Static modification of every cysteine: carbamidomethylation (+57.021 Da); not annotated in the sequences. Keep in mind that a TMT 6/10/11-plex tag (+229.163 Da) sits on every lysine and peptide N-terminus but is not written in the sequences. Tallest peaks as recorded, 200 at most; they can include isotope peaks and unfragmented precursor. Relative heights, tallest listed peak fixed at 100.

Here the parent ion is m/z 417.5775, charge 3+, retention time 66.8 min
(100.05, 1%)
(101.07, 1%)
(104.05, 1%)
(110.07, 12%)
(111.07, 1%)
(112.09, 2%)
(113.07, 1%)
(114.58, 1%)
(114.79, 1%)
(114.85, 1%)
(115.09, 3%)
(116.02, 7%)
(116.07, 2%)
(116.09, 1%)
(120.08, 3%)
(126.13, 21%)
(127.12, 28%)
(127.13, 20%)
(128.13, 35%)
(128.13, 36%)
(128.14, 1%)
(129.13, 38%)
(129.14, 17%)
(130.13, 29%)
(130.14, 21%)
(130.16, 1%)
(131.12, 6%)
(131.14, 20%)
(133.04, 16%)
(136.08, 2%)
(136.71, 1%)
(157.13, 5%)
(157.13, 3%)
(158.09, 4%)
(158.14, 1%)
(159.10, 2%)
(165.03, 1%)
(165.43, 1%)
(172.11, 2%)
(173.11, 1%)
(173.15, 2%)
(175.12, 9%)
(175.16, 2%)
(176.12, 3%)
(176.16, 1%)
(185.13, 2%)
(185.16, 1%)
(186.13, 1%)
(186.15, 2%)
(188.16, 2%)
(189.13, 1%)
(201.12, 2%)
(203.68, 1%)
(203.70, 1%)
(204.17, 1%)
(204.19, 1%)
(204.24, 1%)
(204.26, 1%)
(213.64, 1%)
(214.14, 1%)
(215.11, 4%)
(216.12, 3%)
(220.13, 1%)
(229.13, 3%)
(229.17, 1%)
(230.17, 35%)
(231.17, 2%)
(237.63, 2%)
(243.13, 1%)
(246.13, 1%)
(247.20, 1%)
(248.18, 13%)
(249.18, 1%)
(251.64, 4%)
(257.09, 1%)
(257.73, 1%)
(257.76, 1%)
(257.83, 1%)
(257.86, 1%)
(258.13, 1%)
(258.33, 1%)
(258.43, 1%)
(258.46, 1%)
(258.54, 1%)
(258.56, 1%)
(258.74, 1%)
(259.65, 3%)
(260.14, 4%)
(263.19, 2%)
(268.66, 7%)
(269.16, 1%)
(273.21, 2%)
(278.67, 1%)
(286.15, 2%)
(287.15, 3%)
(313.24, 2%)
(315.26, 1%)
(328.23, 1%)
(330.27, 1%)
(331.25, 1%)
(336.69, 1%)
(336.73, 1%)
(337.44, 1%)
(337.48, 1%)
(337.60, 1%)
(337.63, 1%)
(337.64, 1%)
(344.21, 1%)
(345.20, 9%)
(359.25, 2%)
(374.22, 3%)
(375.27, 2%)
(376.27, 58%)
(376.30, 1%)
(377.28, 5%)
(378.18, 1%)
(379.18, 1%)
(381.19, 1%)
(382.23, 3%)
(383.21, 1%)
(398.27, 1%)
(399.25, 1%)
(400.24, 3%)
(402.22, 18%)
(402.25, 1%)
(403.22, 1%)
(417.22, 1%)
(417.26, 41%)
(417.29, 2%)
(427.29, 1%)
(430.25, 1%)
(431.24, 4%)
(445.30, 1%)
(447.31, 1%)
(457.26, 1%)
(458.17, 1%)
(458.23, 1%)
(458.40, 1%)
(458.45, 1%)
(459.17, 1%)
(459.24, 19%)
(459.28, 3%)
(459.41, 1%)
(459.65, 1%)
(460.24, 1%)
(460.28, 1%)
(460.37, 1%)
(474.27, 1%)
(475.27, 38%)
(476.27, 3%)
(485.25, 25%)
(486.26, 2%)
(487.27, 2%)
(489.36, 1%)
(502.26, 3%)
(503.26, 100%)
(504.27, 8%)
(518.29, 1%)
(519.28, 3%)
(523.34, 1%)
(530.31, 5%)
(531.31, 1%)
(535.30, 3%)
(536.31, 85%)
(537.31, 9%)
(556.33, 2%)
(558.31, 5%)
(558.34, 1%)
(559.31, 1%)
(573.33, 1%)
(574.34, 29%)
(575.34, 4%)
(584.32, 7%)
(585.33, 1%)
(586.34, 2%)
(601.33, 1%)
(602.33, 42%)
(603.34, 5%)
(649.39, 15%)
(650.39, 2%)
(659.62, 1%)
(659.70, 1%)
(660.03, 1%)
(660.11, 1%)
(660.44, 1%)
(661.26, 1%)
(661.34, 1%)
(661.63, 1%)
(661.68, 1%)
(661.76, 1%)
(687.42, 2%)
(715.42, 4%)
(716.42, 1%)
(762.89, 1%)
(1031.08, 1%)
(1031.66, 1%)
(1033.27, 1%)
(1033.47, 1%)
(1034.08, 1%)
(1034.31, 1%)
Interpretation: DGTVLCK
How sure: 99%
Mods: only the fixed ones | Precursor error: +0.1 ppm | Intensity explained: 73% | Residues the ladder does not order: none
Peak annotations: 126.13 (reporter ion), 127.12 (reporter ion), 127.13 (reporter ion), 128.13 (reporter ion), 128.13 (reporter ion), 128.14 (reporter ion), 129.13 (reporter ion), 129.14 (reporter ion), 130.13 (reporter ion), 130.14 (reporter ion), 131.14 (reporter ion), 133.04 (Imm-C(cam)), 201.12 (int(TV)), 230.17 (tag ion), 231.17 (tag ion iso1), 260.14 (y2-17(2+)), 268.66 (y2(2+)), 269.16 (y2(2+) iso1), 345.20 (b1), 359.25 (y1-17), 374.22 (a2), 376.27 (y1), 377.28 (y1 iso1), 402.22 (b2), 403.22 (b2 iso1), 475.27 (a3), 476.27 (a3 iso1), 485.25 (b3-18), 486.26 (b3-18 iso1), 503.26 (b3), 504.27 (b3 iso1), 518.29 (y2-18), 519.28 (y2-17), 536.31 (y2), 537.31 (y2 iso1), 574.34 (a4), 575.34 (a4 iso1), 584.32 (b4-18), 585.33 (b4-18 iso1), 602.33 (b4), 603.34 (b4 iso1), 649.39 (y3), 650.39 (y3 iso1), 687.42 (a5), 715.42 (b5), 716.42 (b5 iso1)

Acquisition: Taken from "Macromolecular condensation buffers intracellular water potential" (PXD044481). The specimen is from Mus musculus. Sample details: material: primary lung fibroblasts; tmt channels: control, hypoosmotic, hyperosmotic, low temperature, high temperature (duplicates) mixed in one run. Cleaved with trypsin. These are HCD spectra acquired on Q Exactive.